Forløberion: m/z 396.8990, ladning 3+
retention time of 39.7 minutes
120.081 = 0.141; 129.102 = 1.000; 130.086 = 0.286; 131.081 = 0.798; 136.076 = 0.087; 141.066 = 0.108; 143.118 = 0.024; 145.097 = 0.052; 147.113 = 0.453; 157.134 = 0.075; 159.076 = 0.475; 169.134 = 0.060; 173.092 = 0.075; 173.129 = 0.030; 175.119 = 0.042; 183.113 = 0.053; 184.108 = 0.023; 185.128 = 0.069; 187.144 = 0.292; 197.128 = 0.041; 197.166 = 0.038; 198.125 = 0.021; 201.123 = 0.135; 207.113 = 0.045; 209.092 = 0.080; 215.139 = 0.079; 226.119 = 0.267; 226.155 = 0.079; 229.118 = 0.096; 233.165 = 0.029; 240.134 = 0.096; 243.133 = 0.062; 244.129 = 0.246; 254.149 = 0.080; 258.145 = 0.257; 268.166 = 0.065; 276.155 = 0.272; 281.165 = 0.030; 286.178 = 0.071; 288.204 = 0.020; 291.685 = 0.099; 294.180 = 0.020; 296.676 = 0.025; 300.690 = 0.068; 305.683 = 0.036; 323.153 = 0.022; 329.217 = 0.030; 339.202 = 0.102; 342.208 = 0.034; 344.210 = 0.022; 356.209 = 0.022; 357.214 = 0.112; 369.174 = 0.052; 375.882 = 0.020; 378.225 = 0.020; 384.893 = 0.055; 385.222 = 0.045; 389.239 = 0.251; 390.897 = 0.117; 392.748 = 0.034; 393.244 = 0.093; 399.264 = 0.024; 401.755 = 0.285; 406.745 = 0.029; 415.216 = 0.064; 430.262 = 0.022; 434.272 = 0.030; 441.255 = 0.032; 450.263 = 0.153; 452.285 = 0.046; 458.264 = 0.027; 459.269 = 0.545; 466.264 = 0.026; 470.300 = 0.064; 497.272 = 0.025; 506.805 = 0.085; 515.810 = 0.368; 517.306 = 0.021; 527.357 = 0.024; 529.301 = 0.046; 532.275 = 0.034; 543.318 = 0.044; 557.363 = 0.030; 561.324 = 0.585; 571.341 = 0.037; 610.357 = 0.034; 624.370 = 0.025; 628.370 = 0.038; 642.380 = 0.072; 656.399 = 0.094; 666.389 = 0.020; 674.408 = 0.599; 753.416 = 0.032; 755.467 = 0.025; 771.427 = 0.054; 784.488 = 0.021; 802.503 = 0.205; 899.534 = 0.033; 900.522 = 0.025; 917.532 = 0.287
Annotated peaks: {"147.113": "y1+ +K", "276.155": "y2+ +E", "389.239": "y3+ +L", "561.324": "y5+ +TA", "281.165": "y5++", "674.408": "y6+ +L", "802.503": "y7+ +K", "401.755": "y7++", "917.532": "y8+ +D", "459.269": "y8++", "515.810": "y9++ +I", "344.210": "y9+++", "159.076": "b2+ +GT", "258.145": "b5++ +IDK", "628.370": "b6+ +L", "129.102": "y1-H2O+", "130.086": "y1-NH3+", "543.318": "y5-H2O+", "656.399": "y6-H2O+", "784.488": "y7-H2O+", "392.748": "y7-H2O++", "393.244": "y7-NH3++", "450.263": "y8-H2O++", "506.805": "y9-H2O++", "141.066": "b2-H2O+", "254.149": "b3-H2O+", "369.174": "b4-H2O+", "497.272": "b5-H2O+", "610.357": "b6-H2O+", "305.683": "b6-H2O++", "356.209": "b7-H2O++", "131.081": "a2+", "390.897": "prec-H2O+++", "145.097": "TA-CO internal", "157.134": "AL-CO internal", "173.092": "TA internal", "185.128": "AL internal", "187.144": "TI-CO internal", "197.128": "TI-H2O internal", "201.123": "ID-CO internal", "215.139": "TI internal", "229.118": "ID internal", "243.133": "LE internal", "244.129": "DK internal", "268.166": "LTA-H2O internal", "286.178": "LTA internal", "357.214": "IDK internal", "415.216": "TALE internal", "458.264": "TIDK internal", "470.300": "IDKL internal"}
Peptide matches:
1. GTIDKLTALEK (0.99)
PTMs: none
Formula: C52H93N13O18
Theoretical neutral mass: 1187.6762 Da
Precursor mass error: -0.8 ppm
Intensity explained: 80%
Cleavages seen: 8 of 10
Source protein: Lumican (A0A8C4ISM2)
Residues: 112-122
Organism: Dicentrarchus labrax
Residues whose order the peaks leave open: G1-T2, T7-A8

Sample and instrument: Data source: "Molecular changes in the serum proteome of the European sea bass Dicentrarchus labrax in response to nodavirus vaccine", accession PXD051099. Taxonomy: Dicentrarchus labrax. Sample details: material: blood serum. The proteins were cleaved with trypsin. Tandem mass spectra were obtained on Orbitrap Exploris 480.